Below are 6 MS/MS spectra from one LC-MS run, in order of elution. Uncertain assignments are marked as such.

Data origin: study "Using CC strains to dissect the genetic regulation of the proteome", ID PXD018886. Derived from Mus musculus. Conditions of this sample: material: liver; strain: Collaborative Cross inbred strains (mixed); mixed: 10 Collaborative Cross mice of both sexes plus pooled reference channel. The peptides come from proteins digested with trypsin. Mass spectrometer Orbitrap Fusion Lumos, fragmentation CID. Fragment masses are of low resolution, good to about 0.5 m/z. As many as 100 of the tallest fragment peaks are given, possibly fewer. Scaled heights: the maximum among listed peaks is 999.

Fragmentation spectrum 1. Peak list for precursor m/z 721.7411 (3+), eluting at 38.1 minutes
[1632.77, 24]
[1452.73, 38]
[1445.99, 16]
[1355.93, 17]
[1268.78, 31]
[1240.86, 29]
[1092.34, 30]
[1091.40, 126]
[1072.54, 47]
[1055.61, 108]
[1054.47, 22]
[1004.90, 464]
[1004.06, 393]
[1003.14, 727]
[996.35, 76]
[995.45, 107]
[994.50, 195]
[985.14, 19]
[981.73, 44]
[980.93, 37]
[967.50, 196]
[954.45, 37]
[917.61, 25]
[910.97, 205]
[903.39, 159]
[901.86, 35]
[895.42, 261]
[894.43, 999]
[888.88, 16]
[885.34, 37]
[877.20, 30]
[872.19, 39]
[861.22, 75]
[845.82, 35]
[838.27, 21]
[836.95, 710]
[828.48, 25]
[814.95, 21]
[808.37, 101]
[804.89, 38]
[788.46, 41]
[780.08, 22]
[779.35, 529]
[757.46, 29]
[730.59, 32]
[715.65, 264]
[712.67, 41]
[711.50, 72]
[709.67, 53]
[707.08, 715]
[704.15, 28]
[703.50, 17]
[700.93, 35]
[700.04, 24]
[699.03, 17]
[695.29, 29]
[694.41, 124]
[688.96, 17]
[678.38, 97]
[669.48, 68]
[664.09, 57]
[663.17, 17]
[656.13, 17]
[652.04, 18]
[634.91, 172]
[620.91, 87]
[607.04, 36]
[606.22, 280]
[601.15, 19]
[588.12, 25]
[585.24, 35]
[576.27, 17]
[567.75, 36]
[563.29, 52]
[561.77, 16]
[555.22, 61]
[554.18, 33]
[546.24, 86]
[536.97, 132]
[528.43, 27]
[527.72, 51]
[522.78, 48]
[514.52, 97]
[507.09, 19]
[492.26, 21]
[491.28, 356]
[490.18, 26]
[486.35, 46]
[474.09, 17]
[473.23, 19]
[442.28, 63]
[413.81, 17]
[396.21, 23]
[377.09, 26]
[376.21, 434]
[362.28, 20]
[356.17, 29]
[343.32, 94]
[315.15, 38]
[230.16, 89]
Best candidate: [TMT6plex]-LVIRPYTPVSSDDDK[TMT6plex] (prob. 99%)
What each peak is: 894.43 (b14++), 836.95 (b13++), 779.35 (b12++), 376.21 (y1), 491.28 (y2), 606.22 (y3), 715.65 (precursor-H2O+++), 895.42 (y6), 910.97 (y14++), 994.50 (y7), 634.91 (b9++), 536.97 (b7++), 1091.40 (y8), 694.41 (b4-NH3), 1055.61 (b7-NH3), 995.45 (y7 13C), 808.37 (y5), 678.38 (b10++ or y10++), 343.32 (b1), 546.24 (y8++), 711.50 (b4), 442.28 (b2), 555.22 (b3), 1072.54 (b7), 486.35 (b6++), 712.67 (b4 13C), 315.15 (a1), 804.89 (y12++), 1452.73 (y11), 607.04 (y3 13C), 585.24 (b8++), 1268.78 (b9), 1092.34 (y8 13C), 695.29 (b4-NH3 13C), 356.17 (b4++), 377.09 (y1 13C), 492.26 (y2 13C)

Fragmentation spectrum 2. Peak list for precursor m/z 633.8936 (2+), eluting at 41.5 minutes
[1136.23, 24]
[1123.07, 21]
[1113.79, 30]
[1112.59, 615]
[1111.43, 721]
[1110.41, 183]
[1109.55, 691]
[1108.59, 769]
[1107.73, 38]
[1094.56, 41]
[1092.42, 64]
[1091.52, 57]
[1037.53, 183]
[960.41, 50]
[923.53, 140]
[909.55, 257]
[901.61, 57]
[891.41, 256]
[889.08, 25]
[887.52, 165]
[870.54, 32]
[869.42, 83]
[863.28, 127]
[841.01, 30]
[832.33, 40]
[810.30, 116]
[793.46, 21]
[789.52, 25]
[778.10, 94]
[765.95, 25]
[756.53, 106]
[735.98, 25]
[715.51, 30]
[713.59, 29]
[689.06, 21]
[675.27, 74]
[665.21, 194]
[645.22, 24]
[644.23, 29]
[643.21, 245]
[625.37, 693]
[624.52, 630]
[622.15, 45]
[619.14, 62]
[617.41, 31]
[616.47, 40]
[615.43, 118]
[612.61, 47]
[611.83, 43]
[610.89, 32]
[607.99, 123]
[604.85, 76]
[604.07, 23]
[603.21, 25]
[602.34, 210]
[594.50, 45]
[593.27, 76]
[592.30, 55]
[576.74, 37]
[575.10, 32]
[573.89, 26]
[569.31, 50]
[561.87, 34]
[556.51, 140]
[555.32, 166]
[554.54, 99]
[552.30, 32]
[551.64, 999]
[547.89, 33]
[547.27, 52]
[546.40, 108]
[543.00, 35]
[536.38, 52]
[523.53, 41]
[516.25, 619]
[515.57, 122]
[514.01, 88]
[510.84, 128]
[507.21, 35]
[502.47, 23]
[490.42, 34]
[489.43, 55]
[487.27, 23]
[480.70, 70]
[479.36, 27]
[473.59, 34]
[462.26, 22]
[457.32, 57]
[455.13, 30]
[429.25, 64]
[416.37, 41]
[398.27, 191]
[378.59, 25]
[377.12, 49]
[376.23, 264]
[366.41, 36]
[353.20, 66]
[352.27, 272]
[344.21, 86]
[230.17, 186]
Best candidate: [TMT6plex]-NLGEILK[TMT6plex], carrying a sodium ion in place of a proton (+21.982 Da) at an undetermined site (prob. 90%)
What each peak is: 624.52 (precursor-H2O++), 376.23 (y1), 891.41 (b6), 602.34 (y3), 665.21 (b4), 923.53 (y6), 810.30 (y5), 344.21 (b1), 429.25 (a2), 457.32 (b2), 603.21 (y3 13C)

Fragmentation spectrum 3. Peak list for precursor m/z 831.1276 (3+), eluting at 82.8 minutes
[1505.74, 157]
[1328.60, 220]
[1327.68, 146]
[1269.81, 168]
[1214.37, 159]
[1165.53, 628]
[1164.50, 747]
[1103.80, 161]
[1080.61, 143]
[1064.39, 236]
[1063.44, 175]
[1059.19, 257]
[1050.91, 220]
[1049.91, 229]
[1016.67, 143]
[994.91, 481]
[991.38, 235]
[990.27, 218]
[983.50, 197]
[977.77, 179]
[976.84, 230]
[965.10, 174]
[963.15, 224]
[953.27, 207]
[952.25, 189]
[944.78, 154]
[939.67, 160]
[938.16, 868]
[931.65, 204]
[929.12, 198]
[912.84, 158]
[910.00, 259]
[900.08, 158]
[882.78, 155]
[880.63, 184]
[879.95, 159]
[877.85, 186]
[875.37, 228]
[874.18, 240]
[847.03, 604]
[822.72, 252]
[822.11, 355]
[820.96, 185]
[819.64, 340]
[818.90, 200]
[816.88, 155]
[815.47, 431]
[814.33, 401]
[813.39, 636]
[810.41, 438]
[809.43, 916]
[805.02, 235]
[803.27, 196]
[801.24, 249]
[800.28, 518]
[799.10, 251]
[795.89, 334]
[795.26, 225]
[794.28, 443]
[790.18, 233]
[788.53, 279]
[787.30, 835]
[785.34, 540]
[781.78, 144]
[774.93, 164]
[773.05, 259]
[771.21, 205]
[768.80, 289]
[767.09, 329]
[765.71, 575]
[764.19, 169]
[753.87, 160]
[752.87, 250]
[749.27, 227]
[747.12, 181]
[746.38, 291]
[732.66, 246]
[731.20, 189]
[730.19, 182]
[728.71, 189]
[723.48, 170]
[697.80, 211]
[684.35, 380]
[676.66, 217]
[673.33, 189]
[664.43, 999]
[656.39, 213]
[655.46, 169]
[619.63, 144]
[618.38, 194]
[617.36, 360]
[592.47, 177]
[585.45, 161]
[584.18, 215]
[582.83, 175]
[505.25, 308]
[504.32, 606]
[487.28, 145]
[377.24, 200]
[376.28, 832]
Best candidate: [TMT6plex]-EIIVTDYTPQN[Deamidated]LQELQK[TMT6plex] (prob. 60%); or [TMT6plex]-EIIVTDYTPQ[Deamidated]NLQELQK[TMT6plex] (prob. 30%)
Localization is not certain.
What each peak is, assuming the first: 664.43 (y9++), 809.43 (b12++), 938.16 (b14++), 376.28 (y1), 1164.50 (b8), 1165.53 (b8 13C), 504.32 (y2), 785.34 (b5), 994.91 (b15++), 684.35 (b4), 617.36 (y3), 746.38 (y4), 752.87 (b11++), 377.24 (y1 13C), 618.38 (y3 13C), 582.83 (b8++), 1063.44 (b7), 585.45 (b3), 1327.68 (y9), 487.28 (y2-NH3)

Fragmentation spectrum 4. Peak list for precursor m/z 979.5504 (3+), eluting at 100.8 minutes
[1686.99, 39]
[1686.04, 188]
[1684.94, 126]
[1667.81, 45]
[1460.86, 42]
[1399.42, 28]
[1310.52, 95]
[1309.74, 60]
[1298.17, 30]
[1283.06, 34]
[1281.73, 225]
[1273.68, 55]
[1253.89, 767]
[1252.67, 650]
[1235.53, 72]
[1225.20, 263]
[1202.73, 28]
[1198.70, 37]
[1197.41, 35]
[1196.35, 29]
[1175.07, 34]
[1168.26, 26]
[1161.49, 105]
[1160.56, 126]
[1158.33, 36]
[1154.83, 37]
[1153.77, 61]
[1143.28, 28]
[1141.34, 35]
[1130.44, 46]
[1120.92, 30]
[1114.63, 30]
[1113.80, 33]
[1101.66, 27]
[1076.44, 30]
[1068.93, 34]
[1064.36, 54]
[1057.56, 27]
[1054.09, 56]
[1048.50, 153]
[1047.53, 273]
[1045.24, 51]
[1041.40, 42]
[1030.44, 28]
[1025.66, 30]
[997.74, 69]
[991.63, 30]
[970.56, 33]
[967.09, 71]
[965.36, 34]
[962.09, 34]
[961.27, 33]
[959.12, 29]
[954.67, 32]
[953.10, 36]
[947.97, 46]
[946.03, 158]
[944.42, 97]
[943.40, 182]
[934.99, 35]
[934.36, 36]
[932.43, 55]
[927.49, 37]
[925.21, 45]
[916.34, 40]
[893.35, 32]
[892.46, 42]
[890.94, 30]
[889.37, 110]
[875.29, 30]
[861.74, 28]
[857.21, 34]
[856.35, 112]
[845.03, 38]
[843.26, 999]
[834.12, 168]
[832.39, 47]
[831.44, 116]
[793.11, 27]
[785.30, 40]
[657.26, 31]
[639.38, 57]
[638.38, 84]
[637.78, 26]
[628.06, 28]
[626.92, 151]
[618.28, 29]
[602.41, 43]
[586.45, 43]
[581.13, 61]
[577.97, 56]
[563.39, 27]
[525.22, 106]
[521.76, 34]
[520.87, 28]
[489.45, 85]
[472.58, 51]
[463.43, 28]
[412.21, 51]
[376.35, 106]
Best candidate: [TMT6plex]-GIEGAQASPLVPGAGEIIN[Deamidated]TDNIIK[TMT6plex] (prob. 95%)
What each peak is: 843.26 (y14++), 1252.67 (b11), 1047.53 (y7), 943.40 (b8), 834.12 (y14-H2O++), 946.03 (b18++), 1048.50 (y7 13C), 626.92 (b11++), 1160.56 (y8), 1684.94 (y14), 831.44 (y5), 856.35 (b7), 889.37 (b17++), 376.35 (y1), 1161.49 (y8 13C), 944.42 (b8 13C), 489.45 (y2), 997.74 (y17++), 1273.68 (y9), 932.43 (y6), 602.41 (y3), 892.46 (y15++), 857.21 (b7 13C), 657.26 (b5)

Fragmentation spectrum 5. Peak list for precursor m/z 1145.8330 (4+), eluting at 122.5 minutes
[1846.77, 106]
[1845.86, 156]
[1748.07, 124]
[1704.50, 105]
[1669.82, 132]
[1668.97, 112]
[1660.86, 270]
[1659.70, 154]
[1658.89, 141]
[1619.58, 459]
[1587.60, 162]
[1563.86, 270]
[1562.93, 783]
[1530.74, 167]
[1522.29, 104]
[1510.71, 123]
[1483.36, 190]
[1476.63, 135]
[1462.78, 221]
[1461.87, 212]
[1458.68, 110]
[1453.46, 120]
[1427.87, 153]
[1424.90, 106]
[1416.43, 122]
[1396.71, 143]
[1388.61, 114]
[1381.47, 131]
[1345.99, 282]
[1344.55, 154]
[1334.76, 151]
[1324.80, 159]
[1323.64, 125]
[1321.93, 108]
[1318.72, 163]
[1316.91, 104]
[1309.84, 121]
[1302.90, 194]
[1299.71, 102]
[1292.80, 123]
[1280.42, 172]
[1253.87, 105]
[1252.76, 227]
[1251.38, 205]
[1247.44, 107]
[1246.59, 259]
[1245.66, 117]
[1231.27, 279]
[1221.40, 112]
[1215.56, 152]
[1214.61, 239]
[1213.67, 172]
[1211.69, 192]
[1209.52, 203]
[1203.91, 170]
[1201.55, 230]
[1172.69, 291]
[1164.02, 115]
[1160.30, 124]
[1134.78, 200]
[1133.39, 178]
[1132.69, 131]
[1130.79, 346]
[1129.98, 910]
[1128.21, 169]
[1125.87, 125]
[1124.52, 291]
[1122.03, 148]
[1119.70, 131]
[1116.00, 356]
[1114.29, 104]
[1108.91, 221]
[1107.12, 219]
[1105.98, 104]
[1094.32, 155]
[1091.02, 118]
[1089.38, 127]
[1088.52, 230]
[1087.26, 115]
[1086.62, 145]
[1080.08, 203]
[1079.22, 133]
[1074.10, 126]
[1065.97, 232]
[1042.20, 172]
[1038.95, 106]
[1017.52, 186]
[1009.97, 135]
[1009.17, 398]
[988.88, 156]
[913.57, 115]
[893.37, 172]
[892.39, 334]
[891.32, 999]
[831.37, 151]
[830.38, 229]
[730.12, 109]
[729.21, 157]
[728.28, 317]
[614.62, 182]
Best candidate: [TMT6plex]-ALSGGLYPVSAVLC[Carbamidomethyl]DDEIM[Oxidation]LTIK[TMT6plex]PGEHGSTYGGN[Deamidated]PLGC[Carbamidomethyl]R (prob. 60%); or [TMT6plex]-ALSGGLYPVSAVLC[Carbamidomethyl]DDEIM[Oxidation]LTIK[TMT6plex]PGEHGSTYGGNPLGC[Carbamidomethyl]R via the M+1 peak (prob. 20%)
Either deamidation, or the instrument picked a heavier isotope.
What each peak is, assuming the first: 891.32 (b7), 1009.17 (y17++), 1116.00 (y19++), 892.39 (b7 13C), 728.28 (b6), 1172.69 (y20++), 729.21 (b6 13C), 1344.55 (b12), 1245.66 (b11), 1221.40 (y12-H2O), 1424.90 (y24++)

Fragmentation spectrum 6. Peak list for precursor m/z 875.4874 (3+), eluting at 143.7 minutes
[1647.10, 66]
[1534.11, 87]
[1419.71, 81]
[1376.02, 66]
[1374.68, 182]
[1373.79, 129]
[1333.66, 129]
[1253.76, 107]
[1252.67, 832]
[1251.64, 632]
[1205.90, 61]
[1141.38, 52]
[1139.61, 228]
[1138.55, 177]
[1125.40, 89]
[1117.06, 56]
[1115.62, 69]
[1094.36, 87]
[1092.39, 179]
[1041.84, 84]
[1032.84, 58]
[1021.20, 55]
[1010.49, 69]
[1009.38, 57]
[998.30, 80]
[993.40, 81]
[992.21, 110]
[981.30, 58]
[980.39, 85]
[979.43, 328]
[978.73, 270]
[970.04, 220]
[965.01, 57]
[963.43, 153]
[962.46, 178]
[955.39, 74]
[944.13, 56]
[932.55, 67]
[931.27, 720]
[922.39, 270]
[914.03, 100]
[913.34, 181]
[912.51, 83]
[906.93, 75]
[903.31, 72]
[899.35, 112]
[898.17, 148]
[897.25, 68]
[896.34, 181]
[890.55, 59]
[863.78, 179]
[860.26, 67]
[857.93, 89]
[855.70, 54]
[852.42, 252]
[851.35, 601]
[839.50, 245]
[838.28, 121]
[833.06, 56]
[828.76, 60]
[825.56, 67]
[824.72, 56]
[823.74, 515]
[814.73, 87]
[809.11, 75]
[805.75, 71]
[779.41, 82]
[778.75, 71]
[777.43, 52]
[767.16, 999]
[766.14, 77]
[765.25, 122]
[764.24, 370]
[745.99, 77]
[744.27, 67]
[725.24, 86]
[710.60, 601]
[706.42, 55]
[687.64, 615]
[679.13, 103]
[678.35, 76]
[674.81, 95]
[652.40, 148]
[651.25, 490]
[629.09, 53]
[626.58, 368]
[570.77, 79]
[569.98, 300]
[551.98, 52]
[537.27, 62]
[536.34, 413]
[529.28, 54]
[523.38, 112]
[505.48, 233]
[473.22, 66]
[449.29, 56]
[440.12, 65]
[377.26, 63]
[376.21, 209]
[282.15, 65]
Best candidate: [TMT6plex]-YMVSSVLELPALLQSIDC[Carbamidomethyl]K[TMT6plex] (prob. 99%)
What each peak is: 767.16 (b12++), 931.27 (b15++), 1251.64 (b9), 687.64 (y10++), 710.60 (b11++), 851.35 (y5), 823.74 (b13++), 651.25 (y3), 536.34 (y2), 764.24 (y4), 626.58 (b9++), 979.43 (y6), 569.98 (b8++), 978.73 (b16-H2O++), 852.42 (y5 13C), 376.21 (y1), 896.34 (b6), 1092.39 (y7), 962.46 (y6-NH3), 1138.55 (b8), 652.40 (y3 13C), 1373.79 (y10), 765.25 (y4 13C), 674.81 (b10++), 1125.40 (b18++), 980.39 (y6 13C), 779.41 (b5-H2O), 1419.71 (b11), 678.35 (y10-H2O++), 897.25 (b6 13C), 377.26 (y1 13C), 537.27 (y2 13C), 1009.38 (b7)